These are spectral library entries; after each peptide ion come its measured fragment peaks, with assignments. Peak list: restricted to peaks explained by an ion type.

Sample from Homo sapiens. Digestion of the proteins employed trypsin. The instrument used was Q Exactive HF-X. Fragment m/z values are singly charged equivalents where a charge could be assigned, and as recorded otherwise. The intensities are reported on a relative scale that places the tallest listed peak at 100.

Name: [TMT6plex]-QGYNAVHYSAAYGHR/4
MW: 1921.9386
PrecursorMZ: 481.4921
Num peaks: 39
110.072 99 immonium H
112.087 5 immonium R-17
136.076 100 immonium Y
156.593 5 y2^2+
158.093 9 y1-17
167.093 5 internal GH-28
175.119 44 y1
185.104 4 y3^2+
195.088 10 internal GH
230.171 68 whole tag
237.135 4 internal VH
273.134 9 internal HY-28
295.152 4 y2-17
301.130 11 internal HY
312.179 8 y2
352.174 5 y3-17
358.230 16 b1
369.200 38 y3
370.151 4 internal HYS-18
388.162 3 internal HYS
415.251 29 b2
515.237 4 y4-17
532.264 21 y4
550.319 5 a3
578.315 10 b3
603.301 6 y5
692.358 21 b4
735.401 6 a5
761.371 12 y7
763.396 26 b5
834.467 4 a6
845.438 4 b6-17
862.465 34 b6
924.437 6 y8
999.522 26 b7
1061.492 4 y9
1162.589 8 b8
1231.609 13 y11
1302.646 5 b10-18
Estimated probability: 99%

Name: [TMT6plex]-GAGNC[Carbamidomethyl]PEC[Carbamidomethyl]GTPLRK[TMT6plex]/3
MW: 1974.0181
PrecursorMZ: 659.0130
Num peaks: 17
102.055 11 immonium E
133.043 13 immonium C(cam)
230.171 89 whole tag
287.194 9 b1
330.235 8 a2
358.230 10 b2
376.277 100 y1
415.252 7 b3
515.353 6 y2-17
529.295 21 b4
661.331 15 a5
689.327 34 b5
725.489 37 y4-17
742.518 11 y4
915.423 11 b7
1060.616 22 y7
1286.712 26 y9
Estimated probability: 99%

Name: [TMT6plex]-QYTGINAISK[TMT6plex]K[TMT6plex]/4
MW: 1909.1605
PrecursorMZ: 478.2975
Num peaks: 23
136.076 24 immonium Y
158.093 11 internal NA-28
186.088 9 internal NA
230.171 72 whole tag
330.235 12 a1
358.230 52 b1
376.277 27 y1
467.329 31 y4^2+
493.299 7 a2
521.293 25 b2
594.345 6 a3
604.331 24 b3-18
622.341 25 b3
651.368 6 a4
661.353 16 b4-18
679.363 87 b4
733.535 11 y2
764.452 5 a5
792.448 12 b5
820.567 100 y3
1004.689 38 y5
1101.706 15 y6-17
1118.733 63 y6
Estimated probability: 99%

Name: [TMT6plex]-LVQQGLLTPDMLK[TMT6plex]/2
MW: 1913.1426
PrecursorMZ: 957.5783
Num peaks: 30
101.071 3 immonium Q
213.087 5 internal PD
228.135 3 internal VQ
230.171 100 whole tag
257.125 2 internal QQ
299.172 3 internal QGL
315.260 27 a1
343.255 56 b1
344.128 4 internal PDM
376.277 40 y1
414.329 8 a2
442.324 34 b2
489.361 11 y2
542.388 4 a3
570.383 23 b3
620.402 30 y3
670.447 5 a4
698.442 14 b4
735.429 3 y4
755.463 19 b5
832.483 40 y5
840.553 10 a6
868.548 22 b6
933.530 12 y6
981.633 7 b7
982.636 8 b7 isotope
1046.615 7 y7
1082.680 12 b8
1294.760 5 b10
1455.819 2 y11-17
Estimated probability: 99%